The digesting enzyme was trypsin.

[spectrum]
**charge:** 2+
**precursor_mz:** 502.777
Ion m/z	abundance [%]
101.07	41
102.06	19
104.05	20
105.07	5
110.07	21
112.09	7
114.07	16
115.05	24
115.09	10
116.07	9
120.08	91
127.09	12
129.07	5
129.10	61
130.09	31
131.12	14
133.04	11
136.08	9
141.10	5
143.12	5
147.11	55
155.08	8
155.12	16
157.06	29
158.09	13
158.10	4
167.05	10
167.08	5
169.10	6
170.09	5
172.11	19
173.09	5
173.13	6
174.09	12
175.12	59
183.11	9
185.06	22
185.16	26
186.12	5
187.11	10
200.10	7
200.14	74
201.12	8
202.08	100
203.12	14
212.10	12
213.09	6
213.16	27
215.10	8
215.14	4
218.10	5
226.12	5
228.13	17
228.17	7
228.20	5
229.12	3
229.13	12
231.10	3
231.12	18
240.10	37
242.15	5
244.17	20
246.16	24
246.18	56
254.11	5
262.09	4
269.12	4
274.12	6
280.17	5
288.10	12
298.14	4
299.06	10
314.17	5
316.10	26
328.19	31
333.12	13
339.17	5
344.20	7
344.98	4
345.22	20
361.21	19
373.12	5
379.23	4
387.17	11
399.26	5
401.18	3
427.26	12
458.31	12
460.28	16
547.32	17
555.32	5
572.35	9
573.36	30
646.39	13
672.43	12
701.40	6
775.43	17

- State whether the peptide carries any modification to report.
  Nope.

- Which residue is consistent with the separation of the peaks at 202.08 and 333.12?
  The gap equals 131.04 and corresponds to methionine (M), which has a residue mass of 131.04.

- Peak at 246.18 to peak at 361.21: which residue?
  Gap of 115.03 observed, consistent with residue mass 115.03 for aspartate (D).

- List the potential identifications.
  SNMVIVDVK
ID confidence: 0.99

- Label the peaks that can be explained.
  {"202.08": "b2", "129.10": "y1-H2O", "246.18": "y2", "147.11": "y1", "130.09": "y1-NH3", "328.19": "int IVD", "573.36": "y5", "316.10": "b3-NH3", "185.06": "b2-NH3", "104.05": "M immonium", "361.21": "y3", "460.28": "y4", "333.12": "b3", "427.26": "int VIVD", "174.09": "a2", "672.43": "y6", "228.17": "y2-H2O", "344.20": "int MVI", "314.17": "int VDV"}